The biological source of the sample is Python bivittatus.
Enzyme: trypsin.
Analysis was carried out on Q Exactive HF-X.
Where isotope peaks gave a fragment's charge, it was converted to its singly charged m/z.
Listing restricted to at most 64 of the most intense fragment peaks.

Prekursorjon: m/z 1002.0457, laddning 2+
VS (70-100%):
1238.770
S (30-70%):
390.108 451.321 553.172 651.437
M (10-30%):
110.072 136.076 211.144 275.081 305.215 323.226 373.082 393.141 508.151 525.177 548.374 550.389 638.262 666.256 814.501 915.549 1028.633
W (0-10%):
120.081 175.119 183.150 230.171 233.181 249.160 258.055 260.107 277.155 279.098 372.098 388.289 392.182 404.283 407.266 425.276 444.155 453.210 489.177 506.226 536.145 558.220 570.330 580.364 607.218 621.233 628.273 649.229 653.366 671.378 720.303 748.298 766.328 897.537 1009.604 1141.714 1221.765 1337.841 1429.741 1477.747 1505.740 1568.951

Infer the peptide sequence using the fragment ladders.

Neutral mass 2002.077 Da (precursor m/z 1002.0457, 2+).

Reading the y ions from the C-terminus, with water plus a proton (19.018) as the start:
y1 451.321: +432.303 = K(+304.21)
y2 550.389: +99.068 = V
y3 651.437: +101.048 = T
y4 814.501: +163.064 = Y
y5 915.549: +101.048 = T
y6 1028.633: +113.084 = L/I
y7 1141.714: +113.081 = L/I
y8 1238.770: +97.056 = P
y9 1337.841: +99.071 = V
MH+ minus the last y ion: 665.24 = residues not identified by this step

Beginning at a proton (1.007), read the b ions from the N-terminus:
b2 275.081: +274.074 = a gap, perhaps C(+57.02) + N
b3 390.108: +115.027 = D
b4 553.172: +163.064 = Y
b5 666.256: +113.084 = L/I

Partial sequence: [274.074]DYLVPLLTYTVK[+304.2071]. Mass does not tell L from I, so L stands for either.

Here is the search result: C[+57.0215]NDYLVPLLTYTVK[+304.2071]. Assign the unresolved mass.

C[+57.0215]N accounts for the 274.074 gap (calc. 274.074).
Total: 2002.077 Da calculated, 2002.077 Da from the precursor.

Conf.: very high, 99%
Fragment assignments: 451.32 (y1+) | 550.39 (y2+) | 651.44 (y3+) | 814.50 (y4+) | 915.55 (y5+) | 1028.63 (y6+) | 1141.71 (y7+) | 1238.77 (y8+) | 1337.84 (y9+) | 275.08 (b2+) | 390.11 (b3+) | 553.17 (b4+) | 666.26 (b5+) | 897.54 (y5-H2O+) | 258.06 (b2-NH3+) | 372.10 (b3-H2O+) | 373.08 (b3-NH3+) | 536.15 (b4-NH3+) | 649.23 (b5-NH3+) | 748.30 (b6-NH3+) | 525.18 (a4+) | 638.26 (a5+) | 183.15 (PL-CO internal) | 211.14 (PL internal) | 249.16 (YL-CO internal) | 277.16 (YL internal) | 279.10 (DY internal) | 392.18 (DYL internal) | 393.14 (NDY internal) | 425.28 (PLLT internal) | 506.23 (NDYL internal) | 136.08 (Imm-Y) | 305.22 (intact tag)